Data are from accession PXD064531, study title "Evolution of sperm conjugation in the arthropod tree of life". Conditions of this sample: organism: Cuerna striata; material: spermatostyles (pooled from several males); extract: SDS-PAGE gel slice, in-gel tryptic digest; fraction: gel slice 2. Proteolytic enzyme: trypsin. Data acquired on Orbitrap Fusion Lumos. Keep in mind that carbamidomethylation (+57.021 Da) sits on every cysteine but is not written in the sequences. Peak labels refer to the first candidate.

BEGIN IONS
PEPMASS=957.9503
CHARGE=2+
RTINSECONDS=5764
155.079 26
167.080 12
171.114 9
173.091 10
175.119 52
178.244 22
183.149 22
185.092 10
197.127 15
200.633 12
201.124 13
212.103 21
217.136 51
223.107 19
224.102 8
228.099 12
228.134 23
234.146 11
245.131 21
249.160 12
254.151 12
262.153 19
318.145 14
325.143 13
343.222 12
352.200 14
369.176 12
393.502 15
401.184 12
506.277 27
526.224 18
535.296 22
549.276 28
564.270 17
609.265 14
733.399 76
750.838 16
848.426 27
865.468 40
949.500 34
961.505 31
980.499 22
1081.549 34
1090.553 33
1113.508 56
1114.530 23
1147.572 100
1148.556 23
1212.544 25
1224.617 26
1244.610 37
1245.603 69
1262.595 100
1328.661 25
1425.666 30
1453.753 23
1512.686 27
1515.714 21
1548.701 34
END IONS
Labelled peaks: 175.119: y1 | 262.153: y2 | 506.277: y4 | 733.399: y6 | 848.426: y7 | 961.505: y8 | 1090.553: y9 | 1147.572: y10 | 1262.595: y11 | 1425.666: y12 | 1512.686: y13 | 245.131: b2 | 217.136: a2 | 171.114: internal LG | 201.124: internal LS | 228.134: internal NI
Best candidate: MLGTSYN[+0.9840]GELDNIMLSR [high, 98%]
Modifications: deamidation on N7
Chemical formula: C80H131N21O29S2
Backbone bonds with an ion: 12 of 16
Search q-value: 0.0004
Residues the ladder does not order: M1-L2, G3-T4, N12-I13, M14-L15